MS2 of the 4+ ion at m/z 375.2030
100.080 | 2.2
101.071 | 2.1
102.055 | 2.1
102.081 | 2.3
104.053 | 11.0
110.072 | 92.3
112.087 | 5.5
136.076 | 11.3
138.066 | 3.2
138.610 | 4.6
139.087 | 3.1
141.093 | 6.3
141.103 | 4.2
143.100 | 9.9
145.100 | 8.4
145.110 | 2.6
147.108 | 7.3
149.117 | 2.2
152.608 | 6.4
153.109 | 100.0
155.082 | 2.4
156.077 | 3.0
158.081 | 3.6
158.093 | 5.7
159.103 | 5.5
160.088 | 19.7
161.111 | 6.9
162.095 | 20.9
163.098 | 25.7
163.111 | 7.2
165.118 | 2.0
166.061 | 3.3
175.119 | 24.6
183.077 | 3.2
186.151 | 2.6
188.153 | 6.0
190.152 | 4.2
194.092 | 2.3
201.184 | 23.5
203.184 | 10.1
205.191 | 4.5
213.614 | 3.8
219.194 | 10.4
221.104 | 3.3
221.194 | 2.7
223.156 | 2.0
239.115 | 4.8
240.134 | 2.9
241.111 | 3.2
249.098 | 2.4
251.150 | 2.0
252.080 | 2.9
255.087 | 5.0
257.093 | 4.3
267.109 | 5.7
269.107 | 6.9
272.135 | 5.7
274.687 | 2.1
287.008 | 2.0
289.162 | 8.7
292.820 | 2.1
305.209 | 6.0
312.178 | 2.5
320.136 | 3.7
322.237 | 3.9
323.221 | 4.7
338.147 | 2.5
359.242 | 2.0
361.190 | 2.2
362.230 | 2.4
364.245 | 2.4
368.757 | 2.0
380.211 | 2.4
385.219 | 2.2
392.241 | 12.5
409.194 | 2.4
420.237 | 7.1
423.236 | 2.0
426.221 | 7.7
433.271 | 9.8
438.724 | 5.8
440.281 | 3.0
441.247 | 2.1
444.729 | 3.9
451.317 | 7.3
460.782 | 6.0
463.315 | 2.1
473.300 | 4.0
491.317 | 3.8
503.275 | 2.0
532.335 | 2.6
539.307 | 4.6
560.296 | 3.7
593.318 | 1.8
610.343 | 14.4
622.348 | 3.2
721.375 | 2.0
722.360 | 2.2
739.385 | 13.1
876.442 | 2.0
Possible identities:
1. (+304.21)-SVMHEALHNR (0.99)
Calculated mass: 1496.7825 Da
Error: +0.3 ppm
Cleavages seen: 9 of 9
Protein: Immunoglobulin heavy constant gamma 3 (IGHG3, P01860)
Residues: 356-365
Protein's organism: Homo sapiens
Peptide ends: one end was not made by the enzyme
Residues whose order the peaks leave open: none
Marked peaks:
| m/z | ion |
|---|---|
| 102.055 | imm. E |
| 104.053 | imm. M |
| 110.072 | imm. H |
| 112.087 | imm. R-NH3 |
| 158.093 | y1-NH3 |
| 175.119 | y1 |
| 213.614 | y3++ |
| 272.135 | y2-NH3 |
| 289.162 | y2 |
| 292.820 | y7+++ |
| 320.136 | internal HEA-H2O |
| 338.147 | internal HEA |
| 361.190 | y6-H2O++ |
| 364.245 | a1 |
| 380.211 | b4++ |
| 392.241 | b1 |
| 409.194 | y3-NH3 |
| 426.221 | y3 |
| 438.724 | y7++ |
| 444.729 | b5++ |
| 463.315 | a2 |
| 473.300 | b2-H2O |
| 491.317 | b2 |
| 539.307 | y4 |
| 593.318 | y5-NH3 |
| 610.343 | y5 |
| 622.348 | b3 |
| 721.375 | y6-H2O |
| 722.360 | y6-NH3 |
| 739.385 | y6 |
| 876.442 | y7 |

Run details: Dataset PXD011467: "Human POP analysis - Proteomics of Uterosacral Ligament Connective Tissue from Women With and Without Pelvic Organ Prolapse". The sample analysed here came from Homo sapiens. Recorded for this sample: material: uterosacral ligament connective tissue. Cleaved with trypsin. Instrument for these spectra: Q Exactive.